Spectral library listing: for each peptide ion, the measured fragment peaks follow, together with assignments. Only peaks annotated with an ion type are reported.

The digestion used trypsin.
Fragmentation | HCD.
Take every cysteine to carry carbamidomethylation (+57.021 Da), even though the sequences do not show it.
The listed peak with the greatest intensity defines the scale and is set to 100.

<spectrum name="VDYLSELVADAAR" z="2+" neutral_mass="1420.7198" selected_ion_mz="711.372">
<x>136.076 175.119 215.103 249.160 251.103 277.155 279.098 317.193 357.177 378.166 432.220 503.257 602.326 715.410 844.453 931.485 1044.568 1207.632</x>
<abundance>52 7 13 12 8 6 5 17 7 29 9 24 33 29 25 100 24 9</abundance>
<ion>"Y immonium" "y1" "b2" "internal YL-CO" "internal DY-CO" "internal YL" "internal DY" "y3" "internal VADA" "b3" "y4" "y5" "y6" "y7" "y8" "y9" "y10" "y11"</ion>
</spectrum>
Reliability: 90%

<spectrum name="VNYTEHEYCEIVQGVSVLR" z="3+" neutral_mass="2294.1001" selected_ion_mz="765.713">
<x>175.119 197.092 214.118 228.134 285.156 288.203 290.080 370.724 377.182 379.730 387.271 474.303 573.372 598.737 630.393 663.259 740.441 741.426 744.331 758.452 840.494 857.520 873.373 970.604 1036.436 1041.501 1098.522 1099.644 1196.466 1259.675 1297.511 1308.486 1325.508 1410.597 1438.591 1537.659</x>
<abundance>9 4 14 6 3 6 5 12 3 3 6 24 14 4 98 16 6 17 5 100 4 67 12 11 17 4 3 6 11 3 4 4 65 4 27 9</abundance>
<ion>"y1" "b2-NH3" "b2" "internal VQ" "internal VQG" "y2" "internal CE" "y7-H2O++" "b3" "y7++" "y3" "y4" "y5" "b9++" "y6" "b10++" "y7-H2O" "y7-NH3" "b6" "y7" "y8-NH3" "y8" "b7" "y9" "b8" "y17++" "y18++" "y10" "b9" "y11" "a10" "b10-NH3" "b10" "a11" "b11" "b12"</ion>
</spectrum>
Reliability: 90%

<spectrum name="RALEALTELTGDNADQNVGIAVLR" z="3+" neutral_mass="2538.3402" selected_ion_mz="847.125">
<x>175.119 215.139 288.203 358.136 369.219 387.271 388.146 433.740 458.309 470.272 499.287 541.309 549.811 571.393 626.398 628.414 654.393 719.371 719.869 727.482 728.375 737.430 755.441 777.380 841.525 856.488 884.483 898.429 906.939 947.965 952.558 956.473 969.582 997.567 1067.585 1070.619 1080.603 1084.610 1098.615 1155.635 1252.660 1269.689 1270.668 1384.709 1424.713 1441.737 1455.741 1525.759 1542.784 1570.768</x>
<abundance>11 4 21 6 8 16 4 11 47 10 4 15 11 9 5 100 33 4 4 31 21 9 22 4 38 5 76 4 4 4 11 8 37 51 7 5 6 57 31 50 4 12 27 16 7 20 9 5 12 10</abundance>
<ion>"y1" "internal LT" "y2" "internal DQN" "b7-H2O++" "y3" "internal TGDN" "b8-H2O++" "y4" "b4" "b9++" "b5" "b10++" "y5" "a6" "y6" "b6" "b14-H2O++" "b14-NH3++" "y7" "b14++" "b7-H2O" "b7" "b15-NH3++" "y8" "a8" "b8" "b17-NH3++" "b17++" "b18-NH3++" "y9-NH3" "b18++" "y9" "b9" "y10-NH3" "a10" "b10-H2O" "y10" "b10" "b11" "b12-H2O" "y12" "b12" "b13" "y14-NH3" "y14" "b14" "y15-NH3" "y15" "b15"</ion>
</spectrum>
Reliability: 99%

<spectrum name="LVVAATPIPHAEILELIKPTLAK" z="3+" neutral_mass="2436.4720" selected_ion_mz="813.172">
<x>171.113 183.149 185.165 211.144 213.160 235.119 242.150 244.129 270.181 312.192 312.228 341.218 343.197 355.270 383.228 383.265 435.198 454.302 511.324 529.334 537.339 548.282 555.350 657.429 661.366 770.512 788.476 827.996 837.003 883.596 893.544 942.070 992.594 1012.638 1019.107 1028.112 1054.626 1063.631 1104.160 1113.165 1125.722 1238.806 1367.847 1438.883 1575.941 1672.994</x>
<abundance>8 6 49 4 62 9 9 3 4 4 25 7 7 4 4 12 4 6 8 34 4 6 4 17 4 11 6 6 100 8 6 54 32 11 9 17 8 33 8 35 11 7 9 14 5 25</abundance>
<ion>"internal VA" "internal PI-CO" "a2" "internal PI" "b2" "internal PH" "internal VAA" "internal AAT" "internal VVA" "internal TPI" "b3" "internal VVAA" "internal VAAT" "a4" "internal ATPI" "b4" "internal PHAE" "b5" "y5-H2O" "y5" "b6-H2O" "internal PHAEI" "b6" "y6" "internal PHAEIL" "y7" "y14++" "y15-H2O++" "y15++" "y8" "y16++" "y17++" "y18++" "y9" "y19-H2O++" "y19++" "y20-H2O++" "y20++" "y21-H2O++" "y21++" "y10" "y11" "y12" "y13" "y14" "y15"</ion>
</spectrum>
Reliability: 90%